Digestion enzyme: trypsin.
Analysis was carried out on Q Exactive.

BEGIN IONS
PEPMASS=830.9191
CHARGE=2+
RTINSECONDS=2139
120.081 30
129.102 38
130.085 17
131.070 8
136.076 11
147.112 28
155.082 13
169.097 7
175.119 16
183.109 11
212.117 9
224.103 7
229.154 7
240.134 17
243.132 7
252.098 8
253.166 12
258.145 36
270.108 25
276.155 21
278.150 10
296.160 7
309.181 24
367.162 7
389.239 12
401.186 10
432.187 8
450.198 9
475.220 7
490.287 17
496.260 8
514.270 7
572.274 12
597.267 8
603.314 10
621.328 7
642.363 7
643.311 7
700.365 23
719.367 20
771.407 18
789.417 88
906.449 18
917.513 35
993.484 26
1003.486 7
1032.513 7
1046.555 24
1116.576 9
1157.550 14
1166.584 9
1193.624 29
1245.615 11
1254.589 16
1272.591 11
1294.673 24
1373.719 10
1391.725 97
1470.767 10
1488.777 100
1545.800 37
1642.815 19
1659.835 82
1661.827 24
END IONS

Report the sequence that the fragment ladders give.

Precursor m/z = 830.9191, charge = 2+, neutral mass = 1659.824 Da.

The y ladder begins at 19.018 (water plus a proton) and is read from the C-terminus:
y1 147.112: +128.094 = K
y2 276.155: +129.043 = E
y3 389.239: +113.084 = L/I
y4 490.287: +101.048 = T
y5 621.328: +131.041 = M
y7 789.417: +168.089 = a gap, perhaps A + P
y8 917.513: +128.096 = K
y9 1046.555: +129.042 = E
y10 1193.624: +147.069 = F
y11 1294.673: +101.049 = T
y12 1391.725: +97.052 = P
y13 1488.777: +97.052 = P
y14 1545.800: +57.023 = G
MH+ - last y ion: 115.03 = D

b series read N-terminus first; origin at a proton (1.007):
b(n) 270.108: +269.101 = a gap of unknown composition
b(n) 367.162: +97.054 = P
b(n) 1272.591: +905.429 = a gap of unknown composition
Subtracting water and the last b ion from MH+: 370.23 = a gap of unknown composition

The steps fix DGPPTFEK{168.089}MTLEK, where a mass stands for residues that they leave open. Read L as L or I.

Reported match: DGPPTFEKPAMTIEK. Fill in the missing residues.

168.089 Da is PA, whose residues add up to 168.090.
Peptide mass: 1659.818 Da (calculated).

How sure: 0.99
Fragment annotation: 120.08 (immonium F); 129.10 (y1-H2O); 130.09 (y1-NH3); 147.11 (y1); 155.08 (GP internal); 169.10 (PA internal); 243.13 (IE internal); 252.10 (b3-H2O); 258.15 (y2-H2O); 270.11 (b3); 276.16 (y2); 278.15 (PPT-H2O internal); 296.16 (PPT internal); 367.16 (b4); 389.24 (y3); 401.19 (PAMT internal); 450.20 (b5-H2O); 475.22 (PTFE internal); 490.29 (y4); 514.27 (PAMTI internal); 572.27 (PPTFE internal); 597.27 (b6-H2O); 603.31 (y5-H2O); 621.33 (y5); 643.31 (PAMTIE internal); 700.37 (PPTFEK internal); 771.41 (y7-H2O); 789.42 (y7); 917.51 (y8); 1046.56 (y9); 1193.62 (y10); 1254.59 (b12-H2O); 1272.59 (b12); 1294.67 (y11); 1373.72 (y12-H2O); 1391.73 (y12); 1470.77 (y13-H2O); 1488.78 (y13); 1545.80 (y14)